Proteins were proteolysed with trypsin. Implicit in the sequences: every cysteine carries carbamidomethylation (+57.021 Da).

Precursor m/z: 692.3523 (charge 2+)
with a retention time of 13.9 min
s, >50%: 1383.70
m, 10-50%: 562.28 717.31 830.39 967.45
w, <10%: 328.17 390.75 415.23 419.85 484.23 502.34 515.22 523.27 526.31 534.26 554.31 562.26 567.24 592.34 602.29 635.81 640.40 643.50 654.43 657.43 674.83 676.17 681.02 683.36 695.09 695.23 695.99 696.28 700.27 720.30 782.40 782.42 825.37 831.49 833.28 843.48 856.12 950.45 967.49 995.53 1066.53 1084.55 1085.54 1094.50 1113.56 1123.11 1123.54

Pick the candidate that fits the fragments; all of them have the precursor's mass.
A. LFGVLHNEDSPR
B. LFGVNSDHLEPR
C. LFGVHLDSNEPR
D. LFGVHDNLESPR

(C)

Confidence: very high, 99%
Matched peaks: 602.29 [y5], 717.31 [y6], 830.39 [y7], 967.45 [y8], 484.23 [y8^2], 1066.53 [y9], 1123.54 [y10], 562.28 [y10^2], 635.81 [y11^2], 554.31 [b5], 782.42 [b7], 526.31 [a5], 683.36 [p-H2O^2], 1383.70 [p]